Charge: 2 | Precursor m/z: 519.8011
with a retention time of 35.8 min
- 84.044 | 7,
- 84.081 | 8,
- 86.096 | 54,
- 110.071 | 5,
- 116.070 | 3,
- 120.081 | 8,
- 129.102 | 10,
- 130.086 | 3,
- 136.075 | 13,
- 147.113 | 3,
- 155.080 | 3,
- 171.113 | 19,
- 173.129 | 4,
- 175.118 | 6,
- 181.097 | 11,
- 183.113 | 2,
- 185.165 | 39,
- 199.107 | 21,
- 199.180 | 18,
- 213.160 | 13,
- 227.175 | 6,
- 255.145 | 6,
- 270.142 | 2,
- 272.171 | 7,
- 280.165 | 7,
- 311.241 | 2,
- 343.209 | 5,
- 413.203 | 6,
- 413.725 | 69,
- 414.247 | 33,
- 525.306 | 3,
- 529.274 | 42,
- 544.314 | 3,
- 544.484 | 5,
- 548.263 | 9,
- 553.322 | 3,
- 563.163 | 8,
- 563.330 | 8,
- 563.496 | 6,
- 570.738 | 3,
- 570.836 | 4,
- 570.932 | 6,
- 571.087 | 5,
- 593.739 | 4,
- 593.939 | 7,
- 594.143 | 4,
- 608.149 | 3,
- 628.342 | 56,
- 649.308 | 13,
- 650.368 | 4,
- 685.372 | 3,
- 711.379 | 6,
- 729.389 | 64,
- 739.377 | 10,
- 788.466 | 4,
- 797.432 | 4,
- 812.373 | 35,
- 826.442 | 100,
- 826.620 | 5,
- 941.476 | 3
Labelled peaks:
175.118,y1
272.171,y2
343.209,y3
414.247,y4
529.274,y5
628.342,y6
729.389,y7
826.442,y8
413.725,y8^2+
213.160,b2
255.145,y2-NH3
711.379,y7-H2O
185.165,a2
171.113,PT-CO internal
181.097,PT-H2O internal
199.107,PT internal
413.203,PTVD internal
86.096,immonium L/I
Shortlist: {"IVPTVDAAPR": "99%"}
Modified residues: none; Molecular formula: C46H79N13O14; Matched intensity: 68%; Cleavages seen: 8 of 9; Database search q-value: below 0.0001; Protein's organism: Toxoplasma gondii; Measured neutral mass: 1037.588 Da; Stretches of unproven order: I1-V2

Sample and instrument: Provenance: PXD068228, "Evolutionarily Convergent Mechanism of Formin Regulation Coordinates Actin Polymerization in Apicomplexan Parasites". Sample: Toxoplasma gondii ME49. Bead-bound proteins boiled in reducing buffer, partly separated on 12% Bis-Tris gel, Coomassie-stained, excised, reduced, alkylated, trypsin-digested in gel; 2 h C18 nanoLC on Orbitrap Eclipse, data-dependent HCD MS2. The digest was prepared with trypsin. The measurements were made on Orbitrap Eclipse.